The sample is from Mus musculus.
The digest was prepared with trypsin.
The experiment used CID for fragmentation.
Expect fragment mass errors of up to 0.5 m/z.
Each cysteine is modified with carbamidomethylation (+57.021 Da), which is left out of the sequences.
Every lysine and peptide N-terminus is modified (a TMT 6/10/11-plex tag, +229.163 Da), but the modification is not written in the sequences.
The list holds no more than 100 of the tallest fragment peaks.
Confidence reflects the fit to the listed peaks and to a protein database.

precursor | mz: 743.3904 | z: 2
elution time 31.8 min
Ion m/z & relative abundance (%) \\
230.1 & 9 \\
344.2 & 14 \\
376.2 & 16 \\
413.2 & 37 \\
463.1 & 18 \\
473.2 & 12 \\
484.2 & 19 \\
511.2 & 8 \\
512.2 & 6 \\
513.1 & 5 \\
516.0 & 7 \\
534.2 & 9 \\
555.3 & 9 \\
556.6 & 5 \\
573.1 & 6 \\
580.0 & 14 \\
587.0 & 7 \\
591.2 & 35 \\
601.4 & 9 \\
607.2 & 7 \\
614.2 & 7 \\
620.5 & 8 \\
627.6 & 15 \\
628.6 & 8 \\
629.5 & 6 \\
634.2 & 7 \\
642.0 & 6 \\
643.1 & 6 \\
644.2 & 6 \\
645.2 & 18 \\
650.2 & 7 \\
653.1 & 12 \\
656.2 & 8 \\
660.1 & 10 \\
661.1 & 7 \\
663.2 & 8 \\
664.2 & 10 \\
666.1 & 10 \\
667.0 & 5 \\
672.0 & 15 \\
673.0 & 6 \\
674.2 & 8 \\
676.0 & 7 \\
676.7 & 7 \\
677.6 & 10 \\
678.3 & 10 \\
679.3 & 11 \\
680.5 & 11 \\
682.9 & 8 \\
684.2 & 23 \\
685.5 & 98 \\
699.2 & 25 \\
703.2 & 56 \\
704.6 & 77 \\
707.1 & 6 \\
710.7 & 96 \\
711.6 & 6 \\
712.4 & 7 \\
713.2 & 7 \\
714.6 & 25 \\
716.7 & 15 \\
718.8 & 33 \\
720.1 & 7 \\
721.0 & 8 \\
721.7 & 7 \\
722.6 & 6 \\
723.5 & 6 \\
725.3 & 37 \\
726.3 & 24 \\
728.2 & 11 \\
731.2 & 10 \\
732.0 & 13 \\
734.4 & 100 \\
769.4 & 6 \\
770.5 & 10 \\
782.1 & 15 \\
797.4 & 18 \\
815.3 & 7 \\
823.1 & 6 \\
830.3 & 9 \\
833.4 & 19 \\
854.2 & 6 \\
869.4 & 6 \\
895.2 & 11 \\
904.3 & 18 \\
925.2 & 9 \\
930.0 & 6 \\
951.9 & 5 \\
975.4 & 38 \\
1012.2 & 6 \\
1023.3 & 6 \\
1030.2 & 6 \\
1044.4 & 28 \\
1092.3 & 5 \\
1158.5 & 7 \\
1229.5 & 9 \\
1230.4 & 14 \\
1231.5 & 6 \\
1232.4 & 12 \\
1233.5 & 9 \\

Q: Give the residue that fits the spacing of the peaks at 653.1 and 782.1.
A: The two peaks differ by 129.0; this matches glutamate (E), residue mass 129.0.

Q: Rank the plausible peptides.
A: NS(ph)AAELGASK
Estimated confidence: 0.99

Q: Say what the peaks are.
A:
ion	m/z
b1	344.2
y1	376.2
b2-H3PO4	413.2
y2	463.1
b3-H3PO4	484.2
b2	511.2
y3	534.2
b4-H3PO4	555.3
y4-H2O	573.1
y4	591.2
b4	653.1
b5-H3PO4	684.2
precursor-H2O(2+)	734.4
b5	782.1
y6-H2O	815.3
y6	833.4
b7-H3PO4	854.2
b6	895.2
y7	904.3
y8	975.4
b8	1023.3
y9-H3PO4	1044.4
b9-H2O	1092.3

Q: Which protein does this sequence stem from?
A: SH2 domain-containing adapter protein E (She, Q8BSD5), residues 79 to 88.

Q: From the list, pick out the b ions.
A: b1, b2, b4, b5, b6 and b8.